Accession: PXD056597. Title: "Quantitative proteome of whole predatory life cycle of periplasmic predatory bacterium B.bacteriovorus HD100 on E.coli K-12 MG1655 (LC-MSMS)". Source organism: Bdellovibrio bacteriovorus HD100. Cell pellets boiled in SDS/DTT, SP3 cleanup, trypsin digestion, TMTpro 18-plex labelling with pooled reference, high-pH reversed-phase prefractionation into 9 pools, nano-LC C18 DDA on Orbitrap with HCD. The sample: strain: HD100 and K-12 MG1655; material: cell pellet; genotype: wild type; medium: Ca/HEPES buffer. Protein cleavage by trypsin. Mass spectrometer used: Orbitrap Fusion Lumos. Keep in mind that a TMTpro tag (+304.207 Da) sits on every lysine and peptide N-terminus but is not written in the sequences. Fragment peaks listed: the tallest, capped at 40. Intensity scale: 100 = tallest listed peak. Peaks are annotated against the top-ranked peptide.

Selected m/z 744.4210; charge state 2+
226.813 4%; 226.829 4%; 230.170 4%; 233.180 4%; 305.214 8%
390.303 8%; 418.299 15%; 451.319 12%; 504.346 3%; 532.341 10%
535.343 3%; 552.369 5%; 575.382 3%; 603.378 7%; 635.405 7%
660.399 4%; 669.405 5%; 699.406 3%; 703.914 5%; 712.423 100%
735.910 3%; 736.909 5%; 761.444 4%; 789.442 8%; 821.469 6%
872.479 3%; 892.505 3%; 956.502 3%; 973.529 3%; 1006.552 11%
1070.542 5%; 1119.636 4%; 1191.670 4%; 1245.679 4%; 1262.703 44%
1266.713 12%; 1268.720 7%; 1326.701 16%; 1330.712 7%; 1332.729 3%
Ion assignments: 305.214 is cleaved tag, 390.303 is a(1), 418.299 is b(1), 451.319 is y(1), 504.346 is a(2), 532.341 is b(2), 535.343 is y(2)-NH3, 552.369 is y(2), 575.382 is a(3), 603.378 is b(3), 635.405 is y(3)-CH4SO, 660.399 is b(4), 699.406 is y(3), 712.423 is p-CH4SO++, 735.910 is p-NH3++, 761.444 is a(5), 789.442 is b(5), 821.469 is y(5)-CH4SO, 872.479 is b(6)-CH4SO, 892.505 is y(6)-CH4SO, 956.502 is y(6), 973.529 is b(7)-CH4SO, 1006.552 is y(7)-CH4SO, 1070.542 is y(7)
Best candidate: INAGEM[+15.9949]TK (prob. 0.99)
PTMs: oxidation on M6
Formula: C51[13C]14H112N12[15N]4O20S
Calculated monoisotopic mass: 1486.8311 Da
Intensity explained: 64%
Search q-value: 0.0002
Protein's organism: Bdellovibrio bacteriovorus
Precursor neutral mass: 1486.827 Da
Residues whose order the peaks leave open: none